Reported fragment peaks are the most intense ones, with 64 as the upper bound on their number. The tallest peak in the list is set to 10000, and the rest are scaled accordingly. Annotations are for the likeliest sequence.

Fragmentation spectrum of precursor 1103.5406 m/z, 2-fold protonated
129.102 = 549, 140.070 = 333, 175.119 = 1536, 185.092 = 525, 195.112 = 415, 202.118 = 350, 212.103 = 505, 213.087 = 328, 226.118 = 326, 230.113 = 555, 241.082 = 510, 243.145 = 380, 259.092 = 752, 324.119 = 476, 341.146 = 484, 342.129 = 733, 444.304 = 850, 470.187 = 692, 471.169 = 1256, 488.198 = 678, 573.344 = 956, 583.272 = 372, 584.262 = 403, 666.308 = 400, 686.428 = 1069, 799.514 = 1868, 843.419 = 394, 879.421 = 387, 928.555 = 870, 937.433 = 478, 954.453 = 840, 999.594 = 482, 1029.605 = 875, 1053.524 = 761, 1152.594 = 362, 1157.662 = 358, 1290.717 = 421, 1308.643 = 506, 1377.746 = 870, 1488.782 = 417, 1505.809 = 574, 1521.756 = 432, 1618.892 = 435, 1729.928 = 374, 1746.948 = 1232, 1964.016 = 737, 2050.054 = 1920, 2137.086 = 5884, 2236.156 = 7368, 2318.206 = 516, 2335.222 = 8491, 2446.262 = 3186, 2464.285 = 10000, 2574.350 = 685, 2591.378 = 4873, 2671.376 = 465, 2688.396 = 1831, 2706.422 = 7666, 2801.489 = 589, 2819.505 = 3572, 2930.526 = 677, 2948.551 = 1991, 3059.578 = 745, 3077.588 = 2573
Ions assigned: 175.12 [y1], 241.08 [b2-18], 259.09 [b2]
Interpretation: Q(deam)EPSDSPMFIINRNTGEIR isolated at M+1
Conf.: 0.50

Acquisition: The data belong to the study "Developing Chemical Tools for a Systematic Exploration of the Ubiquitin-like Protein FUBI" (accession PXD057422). The sample was sourced from Homo sapiens. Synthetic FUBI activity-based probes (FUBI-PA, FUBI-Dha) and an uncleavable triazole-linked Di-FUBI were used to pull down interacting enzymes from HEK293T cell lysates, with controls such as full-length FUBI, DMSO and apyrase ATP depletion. Protein digestion was performed with trypsin. Run on Orbitrap Exploris 480. Peaks come from MaxQuant's processed lists, in which most multiply charged fragments are given as 1+.